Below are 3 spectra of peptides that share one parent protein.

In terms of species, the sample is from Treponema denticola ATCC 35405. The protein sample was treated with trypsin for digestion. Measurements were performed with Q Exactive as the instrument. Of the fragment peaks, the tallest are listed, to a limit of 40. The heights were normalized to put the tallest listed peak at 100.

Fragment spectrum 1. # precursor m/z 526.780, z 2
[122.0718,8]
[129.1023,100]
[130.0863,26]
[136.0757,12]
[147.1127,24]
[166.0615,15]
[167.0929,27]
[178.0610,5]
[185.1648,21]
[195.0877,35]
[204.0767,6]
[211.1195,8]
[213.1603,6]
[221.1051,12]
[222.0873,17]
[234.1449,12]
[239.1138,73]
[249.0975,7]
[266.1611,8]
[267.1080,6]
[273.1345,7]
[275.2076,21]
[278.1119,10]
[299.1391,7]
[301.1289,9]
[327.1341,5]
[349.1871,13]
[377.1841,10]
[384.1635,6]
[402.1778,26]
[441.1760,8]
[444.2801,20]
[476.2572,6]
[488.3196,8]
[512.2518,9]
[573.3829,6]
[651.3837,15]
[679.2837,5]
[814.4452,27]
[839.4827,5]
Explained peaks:
  129.1023 y1-H2O
  130.0863 y1-NH3
  136.0757 immonium Y
  147.1127 y1
  211.1195 a2
  221.1051 b2-H2O
  239.1138 b2
  273.1345 internal HY-CO
  275.2076 y2
  278.1119 internal YGG
  299.1391 internal YY-CO
  301.1289 internal HY
  327.1341 internal YY
  377.1841 internal YGGV
  384.1635 b3-H2O
  402.1778 b3
  441.1760 internal YYGG
  476.2572 y8^2
  488.3196 y5
  651.3837 y6
  679.2837 b6
  814.4452 y7
Top candidate: THYYGGVKK [very high, 99%]

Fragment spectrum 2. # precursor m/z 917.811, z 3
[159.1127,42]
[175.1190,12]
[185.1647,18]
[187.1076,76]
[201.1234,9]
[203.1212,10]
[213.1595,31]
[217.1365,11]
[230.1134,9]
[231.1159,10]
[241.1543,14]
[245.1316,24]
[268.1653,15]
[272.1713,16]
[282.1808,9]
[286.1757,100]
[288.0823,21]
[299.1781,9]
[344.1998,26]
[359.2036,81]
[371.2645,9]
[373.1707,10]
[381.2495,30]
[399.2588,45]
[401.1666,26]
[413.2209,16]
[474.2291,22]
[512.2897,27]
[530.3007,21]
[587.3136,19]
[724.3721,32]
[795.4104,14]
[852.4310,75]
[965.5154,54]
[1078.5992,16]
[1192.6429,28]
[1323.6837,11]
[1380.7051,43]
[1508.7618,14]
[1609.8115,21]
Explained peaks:
  159.1127 a2
  175.1190 y1
  185.1647 internal VL-CO
  187.1076 b2
  203.1212 internal MV-CO
  213.1595 internal VL
  217.1365 internal LM-CO
  230.1134 internal TQ
  231.1159 internal MV
  245.1316 internal LM
  268.1653 b3-H2O
  272.1713 y2
  286.1757 b3
  288.0823 internal GDD
  344.1998 internal VLM
  359.2036 y3
  371.2645 a4
  381.2495 b4-H2O
  399.2588 b4
  401.1666 internal LGDD
  474.2291 y4
  512.2897 b5-H2O
  530.3007 b5
  587.3136 y5
  724.3721 y6
  795.4104 y7
  852.4310 y8
  965.5154 y9
  1078.5992 y10
  1192.6429 y11
  1323.6837 y12
  1380.7051 y13
  1508.7618 y14
  1609.8115 y15
Top candidate: SVVLMVLGDDITQGMNIIGAHIDSPR [very high, 99%]

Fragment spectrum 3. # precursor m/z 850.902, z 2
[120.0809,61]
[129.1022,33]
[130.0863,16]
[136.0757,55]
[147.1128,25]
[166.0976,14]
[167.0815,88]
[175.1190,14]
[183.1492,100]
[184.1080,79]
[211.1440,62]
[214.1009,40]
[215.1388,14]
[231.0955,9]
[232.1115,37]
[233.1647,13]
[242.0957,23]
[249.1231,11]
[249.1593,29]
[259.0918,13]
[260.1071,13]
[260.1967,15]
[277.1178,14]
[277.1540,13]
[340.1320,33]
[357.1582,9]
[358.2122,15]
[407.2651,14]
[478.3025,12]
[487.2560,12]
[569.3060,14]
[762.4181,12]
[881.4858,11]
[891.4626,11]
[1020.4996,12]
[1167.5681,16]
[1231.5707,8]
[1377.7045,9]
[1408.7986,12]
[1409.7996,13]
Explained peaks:
  120.0809 immonium F
  129.1022 y1-H2O
  130.0863 y1-NH3
  147.1128 y1
  232.1115 a2
  242.0957 b2-H2O
  260.1071 b2
  260.1967 y2
  340.1320 b3-NH3
  357.1582 b3
  358.2122 internal PLF
  407.2651 y3
  478.3025 y4
  487.2560 internal PLFE
  762.4181 y7-CH4SO
  891.4626 y8-CH4SO
  1020.4996 y9-CH4SO
  1167.5681 y10-CH4SO
  1231.5707 y10
  1377.7045 y12-CH4SO
Top candidate: QMPLFEESNM[Oxidation]AFLK [very high, 99%]

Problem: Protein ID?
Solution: M18 family aminopeptidase (TDE_2589, Q73K28).

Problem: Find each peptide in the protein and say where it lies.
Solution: SVVLMVLGDDITQGMNIIGAHIDSPR (81-106), QMPLFEESNMAFLK (111-124), THYYGGVKK (125-133).

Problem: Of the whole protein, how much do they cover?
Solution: Out of 468 residues, 49; that is 10%.